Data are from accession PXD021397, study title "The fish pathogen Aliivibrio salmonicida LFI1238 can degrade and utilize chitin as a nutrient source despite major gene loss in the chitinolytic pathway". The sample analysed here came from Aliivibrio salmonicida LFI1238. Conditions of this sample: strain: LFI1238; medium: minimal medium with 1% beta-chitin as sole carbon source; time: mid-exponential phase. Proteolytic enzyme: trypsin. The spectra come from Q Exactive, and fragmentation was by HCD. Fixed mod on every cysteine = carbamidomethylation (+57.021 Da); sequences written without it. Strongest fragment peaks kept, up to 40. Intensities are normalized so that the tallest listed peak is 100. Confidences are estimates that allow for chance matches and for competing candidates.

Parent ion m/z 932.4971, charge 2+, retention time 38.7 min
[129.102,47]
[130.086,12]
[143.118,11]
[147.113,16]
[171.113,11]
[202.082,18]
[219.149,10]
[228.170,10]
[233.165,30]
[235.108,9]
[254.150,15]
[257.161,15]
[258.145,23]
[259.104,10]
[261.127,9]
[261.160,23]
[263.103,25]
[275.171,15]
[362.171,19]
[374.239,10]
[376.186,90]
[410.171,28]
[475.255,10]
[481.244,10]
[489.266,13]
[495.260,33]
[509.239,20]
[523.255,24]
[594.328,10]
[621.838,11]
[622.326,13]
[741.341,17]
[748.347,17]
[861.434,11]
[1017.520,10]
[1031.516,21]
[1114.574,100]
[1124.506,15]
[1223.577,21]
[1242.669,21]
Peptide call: IFDFVKPGVISGDDVQK
Estimated confidence: 0.99
Modifications: none; Chemical formula: C86H134N20O26; Error: +1.0 ppm; Matched intensity: 80%; Source protein: Fructose-bisphosphate aldolase (fbaA, B6EMW3)
Assigned peaks: y11 = 1114.57, b3 = 376.19, y1-H2O = 129.10, a4 = 495.26, a2 = 233.17, int FDF = 410.17, int FD = 263.10, b4 = 523.26, b2 = 261.16, y2-NH3 = 258.15, y12 = 1242.67, int FDFV = 509.24, int DFV = 362.17, y7 = 748.35, y1 = 147.11, y2-H2O = 257.16, y2 = 275.17, int PGV = 254.15, b5 = 622.33, y4 = 489.27, y1-NH3 = 130.09, y8 = 861.43, y12++ = 621.84, y10 = 1017.52, y3 = 374.24, int VK = 228.17, a5 = 594.33, int FD-CO = 235.11